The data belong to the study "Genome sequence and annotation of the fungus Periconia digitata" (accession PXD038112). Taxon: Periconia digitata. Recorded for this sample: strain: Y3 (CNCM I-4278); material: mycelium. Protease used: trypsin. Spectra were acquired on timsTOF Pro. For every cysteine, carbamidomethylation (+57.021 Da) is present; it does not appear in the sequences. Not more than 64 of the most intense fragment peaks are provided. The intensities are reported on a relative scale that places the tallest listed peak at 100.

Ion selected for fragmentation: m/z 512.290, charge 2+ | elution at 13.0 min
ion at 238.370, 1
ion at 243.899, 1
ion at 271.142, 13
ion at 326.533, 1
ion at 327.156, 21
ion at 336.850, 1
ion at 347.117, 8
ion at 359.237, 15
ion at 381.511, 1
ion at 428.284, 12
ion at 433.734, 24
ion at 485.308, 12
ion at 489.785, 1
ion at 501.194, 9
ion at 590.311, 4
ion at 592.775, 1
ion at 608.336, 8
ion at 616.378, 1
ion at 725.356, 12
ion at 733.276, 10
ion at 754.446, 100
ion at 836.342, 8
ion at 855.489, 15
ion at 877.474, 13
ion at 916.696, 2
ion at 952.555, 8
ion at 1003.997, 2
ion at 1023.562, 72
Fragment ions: 428.284: y4 | 754.446: y7 | 855.489: y8 | 952.555: y9 | 877.474: b9 | 608.336: internal-PQTPLA
Proposed sequence: APTPQTPLAK
Estimated probability: 99%
Molecular formula: C46H78N12O14
Explained intensity: 41%
Cleavages seen: 5 of 9
From protein: BAG domain-containing protein (PDIGIT_LOCUS6119, A0A9W4UB68)
Protein positions: 360-369
Species: Periconia digitata
Measured neutral mass: 1022.565 Da
Residues whose order the peaks leave open: P4-T6, P7-A9